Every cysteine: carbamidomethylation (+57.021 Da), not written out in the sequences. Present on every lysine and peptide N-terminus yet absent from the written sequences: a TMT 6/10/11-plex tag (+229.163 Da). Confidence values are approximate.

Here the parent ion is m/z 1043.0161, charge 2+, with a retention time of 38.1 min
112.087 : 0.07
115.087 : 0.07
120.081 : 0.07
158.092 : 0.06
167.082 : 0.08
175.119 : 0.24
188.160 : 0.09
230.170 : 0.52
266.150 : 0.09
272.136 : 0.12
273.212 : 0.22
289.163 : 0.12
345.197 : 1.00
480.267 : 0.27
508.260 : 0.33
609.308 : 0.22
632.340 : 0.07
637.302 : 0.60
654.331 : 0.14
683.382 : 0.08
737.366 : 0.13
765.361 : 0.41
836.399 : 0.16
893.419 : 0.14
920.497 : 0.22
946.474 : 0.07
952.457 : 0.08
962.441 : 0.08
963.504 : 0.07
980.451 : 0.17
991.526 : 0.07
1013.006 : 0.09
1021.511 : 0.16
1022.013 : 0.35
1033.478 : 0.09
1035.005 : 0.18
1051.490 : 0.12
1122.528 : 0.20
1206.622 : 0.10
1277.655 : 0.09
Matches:
* DYEQAGSAAPSVFSR[Deamidated]NR	probable, 90%
Modified residues: citrullination on R15
Monoisotopic mass: 2084.0126 Da
Matched intensity: 72%
Bond coverage: 11 of 16
Protein: Musculoskeletal embryonic nuclear protein 1 (Mustn1, Q99JI1)
Location: 46-62
Organism: Mus musculus
Precursor neutral mass: 2084.018 Da
Peak assignments: 175.12 y1; 289.16 y2; 963.50 y8; 345.20 b1; 508.26 b2; 637.30 b3; 765.36 b4; 836.40 b5; 893.42 b6; 980.45 b7; 1051.49 b8; 1122.53 b9; 158.09 y1-NH3; 272.14 y2-NH3; 946.47 y8-NH3; 962.44 b7-H2O; 1033.48 b8-H2O; 480.27 a2; 609.31 a3; 737.37 a4; 952.46 a7; 112.09 imm(R-NH3); 120.08 imm(F); 230.17 whole tag

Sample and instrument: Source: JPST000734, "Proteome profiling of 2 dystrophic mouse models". organism=Mus musculus. Sample details: strain: C57BL/6 background; material: tibialis anterior muscle; health: mixed: healthy and Duchenne muscular dystrophy models; time: 80 weeks of age; multiplexed genotypes: wild type, mdx, mdx52 (3 mice each); fraction: IEF fraction 34. The protein sample was treated with trypsin for digestion. Acquired on Q Exactive with HCD.